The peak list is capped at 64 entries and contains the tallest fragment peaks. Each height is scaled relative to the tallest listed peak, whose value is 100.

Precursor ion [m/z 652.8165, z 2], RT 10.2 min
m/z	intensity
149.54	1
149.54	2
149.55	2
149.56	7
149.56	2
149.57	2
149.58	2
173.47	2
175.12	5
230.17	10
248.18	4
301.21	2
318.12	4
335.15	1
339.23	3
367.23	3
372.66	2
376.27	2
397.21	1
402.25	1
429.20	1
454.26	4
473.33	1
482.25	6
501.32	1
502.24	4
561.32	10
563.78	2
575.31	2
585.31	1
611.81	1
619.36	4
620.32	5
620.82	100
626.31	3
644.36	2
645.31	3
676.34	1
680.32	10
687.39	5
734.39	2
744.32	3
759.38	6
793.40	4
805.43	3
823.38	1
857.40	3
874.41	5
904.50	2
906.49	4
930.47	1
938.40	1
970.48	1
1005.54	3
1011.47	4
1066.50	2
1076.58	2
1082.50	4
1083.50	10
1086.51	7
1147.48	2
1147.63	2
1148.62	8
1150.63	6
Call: (tmt)-HDM(ox)DLIC(cam)R 99%
Calculated monoisotopic mass: 1303.6216 Da
Precursor error: -2.4 ppm
Backbone bonds with an ion: 7 of 7
Protein match: Serine/threonine-protein phosphatase (CTHT_0069360, G0SHA9)
Protein positions: 239-246
Organism: Chaetomium thermophilum
Order taken from the database: none
Peak identities:
prec-CH4SO++ 620.82
tag ion 230.17
y4 561.32
b4-CH4SO 680.32
b2 482.25
y6-CH4SO 759.38
y7-CH4SO 874.41
y1 175.12
b6-CH4SO 906.49
b5-CH4SO 793.40
a2 454.26
y2-NH3 318.12
a1 339.23
b4 744.32
b1 367.23
b5 857.40
b4++ 372.66
y6 823.38
b6 970.48
y2 335.15
y5 676.34
b5++ 429.20
y7 938.40
Another precursor seems to contribute: (tmt)-ATVADNEK(tmt), 2+, precursor 653.37. Ions: y1 376.27, b2 402.25, b3 501.32, y3 619.36, b5 687.39, y4 734.39, y5 805.43, y6 904.50, b7 930.47, y7 1005.54

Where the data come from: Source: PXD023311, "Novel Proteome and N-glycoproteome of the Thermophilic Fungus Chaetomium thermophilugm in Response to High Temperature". Source organism: Thermochaetoides thermophila. Sample conditions: strain: CGMCC 3.17990; material: mycelium; medium: CCM medium; time: 3 days growth; temperature: 30, 50 and 55 °C mixed in one TMT set; fraction: 6. Proteins were subjected to digestion with trypsin. Measured on Q Exactive Plus (HCD).